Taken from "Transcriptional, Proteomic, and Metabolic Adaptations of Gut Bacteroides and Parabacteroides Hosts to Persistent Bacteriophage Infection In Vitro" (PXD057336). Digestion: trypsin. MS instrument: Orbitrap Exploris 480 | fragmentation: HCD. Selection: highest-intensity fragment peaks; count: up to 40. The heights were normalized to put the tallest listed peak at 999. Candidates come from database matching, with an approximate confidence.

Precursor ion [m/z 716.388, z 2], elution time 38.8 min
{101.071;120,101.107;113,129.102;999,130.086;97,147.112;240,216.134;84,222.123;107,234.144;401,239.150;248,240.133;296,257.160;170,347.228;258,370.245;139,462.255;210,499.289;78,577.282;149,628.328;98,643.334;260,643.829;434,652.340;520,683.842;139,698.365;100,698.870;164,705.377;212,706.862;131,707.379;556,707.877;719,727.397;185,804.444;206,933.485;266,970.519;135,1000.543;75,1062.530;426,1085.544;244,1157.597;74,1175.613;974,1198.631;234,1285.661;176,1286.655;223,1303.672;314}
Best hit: KQLEEVKDDLSK (0.99)
Elemental formula: C61H106N16O23
Theoretical neutral mass: 1430.7617 Da
Intensity explained: 93%
Bonds covered: 11 of 11
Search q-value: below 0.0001
Stretches of unproven order: none
Annotation:
{101.071;120 imm(Q),101.107;113 a(1),129.102;999 y(1)-18,130.086;97 y(1)-17,147.112;240 y(1),216.134;84 y(2)-18,222.123;107 n/a,234.144;401 y(2),239.150;248 b(2)-18,240.133;296 b(2)-17,257.160;170 b(2),347.228;258 y(3),370.245;139 b(3),462.255;210 y(4),499.289;78 b(4),577.282;149 y(5),628.328;98 b(5),643.334;260 b(11)^2+,643.829;434 y(11)-17^2+,652.340;520 y(11)^2+,683.842;139 n/a,698.365;100 n/a,698.870;164 n/a,705.377;212 y(6),706.862;131 n/a,707.379;556 p-18^2+,707.877;719 p-17^2+,727.397;185 b(6),804.444;206 y(7),933.485;266 y(8),970.519;135 b(8),1000.543;75 n/a,1062.530;426 y(9),1085.544;244 b(9),1157.597;74 y(10)-18,1175.613;974 y(10),1198.631;234 b(10),1285.661;176 b(11),1286.655;223 y(11)-17,1303.672;314 y(11)}